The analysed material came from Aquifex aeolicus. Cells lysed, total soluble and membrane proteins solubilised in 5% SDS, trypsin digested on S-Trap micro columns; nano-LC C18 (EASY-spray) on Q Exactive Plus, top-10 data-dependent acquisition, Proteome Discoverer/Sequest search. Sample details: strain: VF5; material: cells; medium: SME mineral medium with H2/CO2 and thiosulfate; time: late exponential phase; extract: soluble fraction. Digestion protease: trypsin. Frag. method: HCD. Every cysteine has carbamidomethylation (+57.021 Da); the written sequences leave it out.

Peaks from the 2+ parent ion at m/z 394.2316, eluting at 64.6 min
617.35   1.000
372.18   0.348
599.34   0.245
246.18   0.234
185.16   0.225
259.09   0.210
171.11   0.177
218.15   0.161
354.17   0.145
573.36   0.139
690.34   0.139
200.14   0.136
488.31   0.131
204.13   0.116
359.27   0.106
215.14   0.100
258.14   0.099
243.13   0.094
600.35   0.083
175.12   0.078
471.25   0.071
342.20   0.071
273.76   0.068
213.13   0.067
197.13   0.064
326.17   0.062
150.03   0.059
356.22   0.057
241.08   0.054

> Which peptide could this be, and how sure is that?
GIEELVK (prob. 95%)

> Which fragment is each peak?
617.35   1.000 y5
372.18   0.348 int IEE
599.34   0.245 y5-H2O
246.18   0.234 y2
185.16   0.225 unknown
259.09   0.210 int EE
171.11   0.177 b2
218.15   0.161 unknown
354.17   0.145 int IEE-H2O
573.36   0.139 unknown
690.34   0.139 unknown
200.14   0.136 unknown
488.31   0.131 y4
204.13   0.116 unknown
359.27   0.106 y3
215.14   0.100 int IE-CO
258.14   0.099 unknown
243.13   0.094 int IE
600.35   0.083 unknown
175.12   0.078 unknown
471.25   0.071 int EELV
342.20   0.071 int ELV
273.76   0.068 unknown
213.13   0.067 unknown
197.13   0.064 unknown
326.17   0.062 unknown
150.03   0.059 unknown
356.22   0.057 unknown
241.08   0.054 int EE-H2O

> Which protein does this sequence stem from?
Type 2 topoisomerase subunit B (gyrB, O67137), residues 226 to 232.

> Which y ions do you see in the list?
y2, y3, y4 and y5.

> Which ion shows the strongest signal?
The peak at m/z 617.35 is assigned to y5, which represents the last 5 residues (EELVK), charge 1+.

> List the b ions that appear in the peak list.
b2.